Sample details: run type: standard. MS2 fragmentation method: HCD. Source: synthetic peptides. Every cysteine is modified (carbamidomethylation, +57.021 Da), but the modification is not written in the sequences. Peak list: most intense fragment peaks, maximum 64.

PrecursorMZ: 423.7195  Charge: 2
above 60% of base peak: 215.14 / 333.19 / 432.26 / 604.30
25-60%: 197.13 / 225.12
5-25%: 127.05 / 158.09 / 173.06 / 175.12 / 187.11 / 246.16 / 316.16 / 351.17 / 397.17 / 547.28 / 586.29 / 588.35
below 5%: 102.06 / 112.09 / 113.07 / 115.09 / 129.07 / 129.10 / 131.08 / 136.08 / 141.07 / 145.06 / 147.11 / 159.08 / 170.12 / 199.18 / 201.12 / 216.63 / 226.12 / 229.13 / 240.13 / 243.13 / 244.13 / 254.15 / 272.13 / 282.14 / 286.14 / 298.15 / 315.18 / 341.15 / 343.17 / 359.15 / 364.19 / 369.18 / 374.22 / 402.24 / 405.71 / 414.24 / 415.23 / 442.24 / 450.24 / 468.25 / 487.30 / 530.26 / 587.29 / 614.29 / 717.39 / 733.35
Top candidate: ELGDVSAR
Assignment confidence: 99%
Mods: none
Calculated mass: 845.4243 Da
Mass error: +0.2 ppm
Bonds covered: 7 of 7
Order not fixed by the main ion series: none
Explained peaks: {"a1": 102.06, "immonium R-17": 112.09, "SA-28 internal": 131.08, "SA-18 internal": 141.07, "GD-28 internal": 145.06, "y1-17": 158.09, "SA internal": 159.08, "GD internal": 173.06, "y1": 175.12, "VS internal": 187.11, "a2": 215.14, "y4(2+)": 216.63, "b2-18": 225.12, "y2-17": 229.13, "b2": 243.13, "y2": 246.16, "GDV internal": 272.13, "b3-18": 282.14, "LGD internal": 286.14, "y3-18": 315.18, "y3-17": 316.16, "y3": 333.19, "GDVS internal": 359.15, "b4-18": 397.17, "y4-18": 414.24, "y4-17": 415.23, "y4": 432.26, "y5": 547.28, "y6-18": 586.29, "y6": 604.30, "y7": 717.39}